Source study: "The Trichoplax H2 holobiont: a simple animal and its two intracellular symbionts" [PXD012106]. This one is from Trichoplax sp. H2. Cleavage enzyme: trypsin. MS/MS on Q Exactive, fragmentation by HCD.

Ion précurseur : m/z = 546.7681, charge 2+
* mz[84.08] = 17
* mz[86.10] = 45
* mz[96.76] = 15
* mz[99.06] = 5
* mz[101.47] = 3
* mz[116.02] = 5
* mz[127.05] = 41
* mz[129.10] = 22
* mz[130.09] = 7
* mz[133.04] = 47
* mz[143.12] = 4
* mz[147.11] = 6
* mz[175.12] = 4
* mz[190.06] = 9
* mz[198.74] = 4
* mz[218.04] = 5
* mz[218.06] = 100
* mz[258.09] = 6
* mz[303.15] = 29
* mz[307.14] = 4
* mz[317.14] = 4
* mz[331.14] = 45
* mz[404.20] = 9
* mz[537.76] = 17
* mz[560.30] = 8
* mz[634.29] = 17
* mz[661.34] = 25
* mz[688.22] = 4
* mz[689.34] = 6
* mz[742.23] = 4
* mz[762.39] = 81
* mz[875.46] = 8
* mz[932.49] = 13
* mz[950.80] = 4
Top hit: C[Carbamidomethyl]GITTRPC[Carbamidomethyl]K, probability 99%
Mass error: +0.1 ppm
Explained intensity: 81%
Backbone bonds with an ion: 8 of 8
Precursor neutral mass: 1091.522 Da
Identified fragments: 147.11 -> y1; 307.14 -> y2; 404.20 -> y3; 560.30 -> y4; 661.34 -> y5; 762.39 -> y6; 875.46 -> y7; 932.49 -> y8; 218.06 -> b2; 331.14 -> b3; 689.34 -> b6; 129.10 -> y1-H2O; 130.09 -> y1-NH3; 133.04 -> a1; 190.06 -> a2; 303.15 -> a3; 537.76 -> precursor-H2O++; 258.09 -> internal-PC[Carbamidomethyl]; 84.08 -> immonium K-NH3; 86.10 -> immonium L/I